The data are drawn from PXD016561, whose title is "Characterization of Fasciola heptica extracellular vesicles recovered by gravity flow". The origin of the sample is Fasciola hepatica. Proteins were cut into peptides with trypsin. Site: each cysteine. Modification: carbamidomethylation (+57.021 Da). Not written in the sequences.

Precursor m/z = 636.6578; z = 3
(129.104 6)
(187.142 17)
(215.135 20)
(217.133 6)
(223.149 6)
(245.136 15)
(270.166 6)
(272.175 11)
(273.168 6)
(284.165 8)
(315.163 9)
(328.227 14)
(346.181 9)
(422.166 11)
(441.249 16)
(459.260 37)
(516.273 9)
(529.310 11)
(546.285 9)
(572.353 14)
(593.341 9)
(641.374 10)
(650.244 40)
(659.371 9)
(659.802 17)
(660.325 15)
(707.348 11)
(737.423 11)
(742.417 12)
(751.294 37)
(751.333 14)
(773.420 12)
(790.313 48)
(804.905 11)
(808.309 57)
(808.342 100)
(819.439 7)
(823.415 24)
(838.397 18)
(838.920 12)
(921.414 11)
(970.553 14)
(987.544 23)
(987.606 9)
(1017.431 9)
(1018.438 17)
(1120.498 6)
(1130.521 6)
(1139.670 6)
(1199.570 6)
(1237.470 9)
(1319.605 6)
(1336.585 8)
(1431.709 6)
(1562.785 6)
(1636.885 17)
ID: ITIMITSLNLGTGGNCDK
Probability: 90%
Modifications: only the fixed ones; Precursor error: +1.2 ppm; Matched intensity: 53%; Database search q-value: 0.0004; Species: Fasciola hepatica; Precursor neutral mass: 1906.952 Da; Residues whose order the peaks leave open: I1-T2, T6-N9, G13-N15, C16-K18
Annotated peaks: [(808.309, "y(8)"), (790.313, "y(8)-H2O"), (650.244, "y(6)"), (751.294, "y(7)"), (459.260, "b(4)"), (987.544, "b(9)"), (215.135, "b(2)"), (838.397, "y(16)-H2O++"), (187.142, "a(2)"), (659.802, "y(13)-H2O++"), (1018.438, "y(10)-NH3"), (441.249, "b(4)-H2O"), (328.227, "b(3)"), (572.353, "b(5)"), (742.417, "b(7)-H2O"), (422.166, "y(3)"), (921.414, "y(9)"), (1017.431, "y(10)-H2O"), (315.163, "int. SLN"), (1336.585, "y(13)"), (1139.670, "b(11)-H2O"), (1130.521, "y(11)-H2O"), (1319.605, "y(13)-NH3"), (1431.709, "y(14)-H2O")]